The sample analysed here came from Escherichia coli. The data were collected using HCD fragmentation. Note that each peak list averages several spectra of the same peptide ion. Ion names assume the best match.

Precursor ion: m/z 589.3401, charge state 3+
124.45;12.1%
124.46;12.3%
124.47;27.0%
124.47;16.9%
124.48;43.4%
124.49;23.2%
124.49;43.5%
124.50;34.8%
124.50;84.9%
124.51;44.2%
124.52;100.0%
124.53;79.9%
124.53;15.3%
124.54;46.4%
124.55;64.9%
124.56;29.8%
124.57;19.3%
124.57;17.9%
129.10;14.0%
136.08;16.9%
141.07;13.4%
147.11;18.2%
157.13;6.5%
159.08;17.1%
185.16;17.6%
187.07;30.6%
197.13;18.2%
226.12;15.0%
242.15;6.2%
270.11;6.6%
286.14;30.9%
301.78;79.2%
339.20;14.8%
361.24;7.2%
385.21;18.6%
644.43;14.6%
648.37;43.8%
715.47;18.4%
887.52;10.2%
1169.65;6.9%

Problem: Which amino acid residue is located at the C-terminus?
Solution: Lysine, written K.

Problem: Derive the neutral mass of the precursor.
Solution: Mass (neutral) 1764.998 Da, computed as (m/z − 1.00728) × 3.

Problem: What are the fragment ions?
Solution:
m/z 129.10: y1-H2O
m/z 147.11: y1
m/z 159.08: a2
m/z 187.07: b2
m/z 286.14: b3
m/z 361.24: y3
m/z 385.21: b4
m/z 644.43: y6
m/z 715.47: y7
m/z 887.52: y9
m/z 1169.65: y13

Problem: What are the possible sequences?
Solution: GEVVLVGAGPGDAGLLTLK
Posterior probability: 0.99

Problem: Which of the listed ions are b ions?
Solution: b2, b3 and b4.

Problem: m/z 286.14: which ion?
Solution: The signal at m/z 286.14 is annotated b3: the first 3 residues (GEV), charge 1+.